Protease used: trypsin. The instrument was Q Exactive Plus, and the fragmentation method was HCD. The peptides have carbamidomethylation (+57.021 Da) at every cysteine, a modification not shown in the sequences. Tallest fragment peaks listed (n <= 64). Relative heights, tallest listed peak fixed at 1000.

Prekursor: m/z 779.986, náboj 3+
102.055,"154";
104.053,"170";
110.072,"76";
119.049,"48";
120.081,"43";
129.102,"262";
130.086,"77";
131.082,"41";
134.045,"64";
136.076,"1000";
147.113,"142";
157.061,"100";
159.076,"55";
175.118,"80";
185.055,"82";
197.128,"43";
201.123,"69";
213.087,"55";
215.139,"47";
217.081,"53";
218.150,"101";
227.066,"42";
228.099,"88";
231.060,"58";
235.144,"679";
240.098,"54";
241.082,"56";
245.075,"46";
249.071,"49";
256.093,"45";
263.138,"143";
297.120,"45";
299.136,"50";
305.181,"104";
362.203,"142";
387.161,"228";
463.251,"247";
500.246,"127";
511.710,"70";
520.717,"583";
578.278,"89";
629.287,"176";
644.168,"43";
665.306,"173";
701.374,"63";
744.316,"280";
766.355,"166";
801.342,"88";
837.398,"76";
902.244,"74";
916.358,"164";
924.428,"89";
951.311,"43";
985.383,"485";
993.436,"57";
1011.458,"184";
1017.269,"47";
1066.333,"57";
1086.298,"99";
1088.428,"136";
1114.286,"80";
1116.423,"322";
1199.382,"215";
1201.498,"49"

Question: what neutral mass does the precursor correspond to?
Take the m/z, subtract 1.00728, multiply what remains by 3, and you get 2336.936 Da.

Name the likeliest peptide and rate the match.
RDDIEDGDS(+79.97)MISSATSDTGSAK (0.99)

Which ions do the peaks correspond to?
102.06 -> E immonium; 104.05 -> M immonium; 129.10 -> y1-H2O; 130.09 -> y1-NH3; 131.08 -> internal SA-CO; 147.11 -> y1; 159.08 -> internal SA; 201.12 -> y2-NH3; 217.08 -> internal DT; 218.15 -> y2; 227.07 -> internal ED-H2O; 231.06 -> internal DD; 245.08 -> internal ED; 305.18 -> y3; 362.20 -> y4; 387.16 -> b3; 463.25 -> y5; 500.25 -> b4; 578.28 -> y6; 629.29 -> b5; 665.31 -> y7; 744.32 -> b6; 766.36 -> y8; 801.34 -> b7; 837.40 -> y9; 916.36 -> b8; 924.43 -> y10; 985.38 -> b9-H3PO4; 1011.46 -> y11; 1066.33 -> b9-NH3; 1116.42 -> b10-H3PO4

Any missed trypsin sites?
missed=1; after R1.